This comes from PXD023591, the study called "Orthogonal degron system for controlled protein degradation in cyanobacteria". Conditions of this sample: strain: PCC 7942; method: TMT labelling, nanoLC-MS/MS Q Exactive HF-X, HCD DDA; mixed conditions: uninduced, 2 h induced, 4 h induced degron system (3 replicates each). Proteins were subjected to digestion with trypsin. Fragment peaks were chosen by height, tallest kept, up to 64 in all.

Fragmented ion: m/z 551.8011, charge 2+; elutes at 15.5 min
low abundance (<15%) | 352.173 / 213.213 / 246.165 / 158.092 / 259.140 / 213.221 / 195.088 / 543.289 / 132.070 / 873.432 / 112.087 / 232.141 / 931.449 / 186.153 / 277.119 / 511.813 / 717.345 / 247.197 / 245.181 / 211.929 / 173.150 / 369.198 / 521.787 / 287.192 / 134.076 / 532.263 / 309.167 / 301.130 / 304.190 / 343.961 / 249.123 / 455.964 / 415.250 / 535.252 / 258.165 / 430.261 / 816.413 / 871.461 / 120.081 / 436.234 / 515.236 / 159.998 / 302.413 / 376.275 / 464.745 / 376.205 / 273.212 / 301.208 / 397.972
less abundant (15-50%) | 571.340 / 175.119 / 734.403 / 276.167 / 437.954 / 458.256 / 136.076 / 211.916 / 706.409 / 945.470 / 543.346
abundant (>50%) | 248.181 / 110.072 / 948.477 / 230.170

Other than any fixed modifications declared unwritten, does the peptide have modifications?
Yes. Present: a TMT 6/10/11-plex tag on the N-terminus.

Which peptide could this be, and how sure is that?
[TMT6plex]-GGNLYHGR
Confidence in the match: 99%
Competing matches: none close

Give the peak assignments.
{"Imm-H": 110.072, "Imm-R-NH3": 112.087, "Imm-Y": 136.076, "y1-NH3": 158.092, "y1": 175.119, "cleaved tag": 230.170, "y2": 232.141, "b1": 287.192, "y3-NH3": 352.173, "y3": 369.198, "a3": 430.261, "b6^2": 436.234, "b3": 458.256, "b7^2": 464.745, "y4-NH3": 515.236, "y4": 532.263, "parent-NH3^2": 543.289, "a4": 543.346, "b4": 571.340, "a5": 706.409, "b5": 734.403, "y7": 816.413, "b6": 871.461}

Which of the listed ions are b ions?
b1, b3, b4, b5, b6 and b7.

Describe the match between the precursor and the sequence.
The mass error is -0.5 ppm, as the calculated m/z is 551.8014.

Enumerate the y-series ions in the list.
y1, y2, y3, y4 and y7.

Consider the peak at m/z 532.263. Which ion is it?
The peak at m/z 532.263 is the ion y4, which here means the last 4 residues (YHGR), charge 1+.